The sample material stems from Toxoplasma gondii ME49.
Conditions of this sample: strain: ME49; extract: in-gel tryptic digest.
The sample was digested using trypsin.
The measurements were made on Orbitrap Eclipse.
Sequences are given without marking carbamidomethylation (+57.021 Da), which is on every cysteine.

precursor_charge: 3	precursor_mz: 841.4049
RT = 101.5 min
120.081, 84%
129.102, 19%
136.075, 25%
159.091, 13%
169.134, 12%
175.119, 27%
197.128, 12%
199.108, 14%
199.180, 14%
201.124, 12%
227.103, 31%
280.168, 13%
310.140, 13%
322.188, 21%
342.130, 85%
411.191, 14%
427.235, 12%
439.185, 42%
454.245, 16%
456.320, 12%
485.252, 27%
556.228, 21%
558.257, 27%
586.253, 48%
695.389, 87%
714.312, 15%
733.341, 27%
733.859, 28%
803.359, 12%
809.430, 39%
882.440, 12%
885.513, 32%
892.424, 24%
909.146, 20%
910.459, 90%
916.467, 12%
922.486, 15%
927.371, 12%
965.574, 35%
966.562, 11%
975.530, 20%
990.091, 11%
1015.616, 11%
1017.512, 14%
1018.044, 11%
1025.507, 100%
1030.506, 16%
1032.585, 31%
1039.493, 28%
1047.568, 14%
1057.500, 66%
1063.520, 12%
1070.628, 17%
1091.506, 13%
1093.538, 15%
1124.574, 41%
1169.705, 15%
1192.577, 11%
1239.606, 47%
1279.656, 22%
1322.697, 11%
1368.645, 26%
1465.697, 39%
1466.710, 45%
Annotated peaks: 175.119 -> y1 | 322.188 -> y2 | 485.252 -> y3 | 695.389 -> y5 | 809.430 -> y6 | 1025.507 -> y8 | 1124.574 -> y9 | 1239.606 -> y10 | 1368.645 -> y11 | 1465.697 -> y12 | 733.341 -> y18^3 | 1057.500 -> b9 | 454.245 -> b4-H2O | 892.424 -> b8-H2O | 1039.493 -> b9-H2O | 169.134 -> int. PV-CO | 197.128 -> int. PV | 199.108 -> int. PE-CO | 227.103 -> int. PE | 310.140 -> int. PPD | 342.130 -> int. PDE | 439.185 -> int. PPDE | 556.228 -> int. PEDVD | 586.253 -> int. PPDEF | 120.081 -> immonium F | 136.075 -> immonium Y | 1466.710 -> y12 isotope
Interpretation: QPVFPPDEFPEDVDTNPIYFR
Confidence in the match: 0.99
Molecular formula: C118H164N26O36 | Calculated mass: 2521.1802 Da | Precursor error: +5.0 ppm | Intensity explained: 61% | Bond coverage: 11 of 20 | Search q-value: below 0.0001 | Protein: Rhoptry protein ROP8 (ROP8, A0A125YFK9) | Organism: Toxoplasma gondii | Neutral mass: 2521.193 Da | Order taken from the database: Q1-V3, F4-F9, D14-T15, P17-I18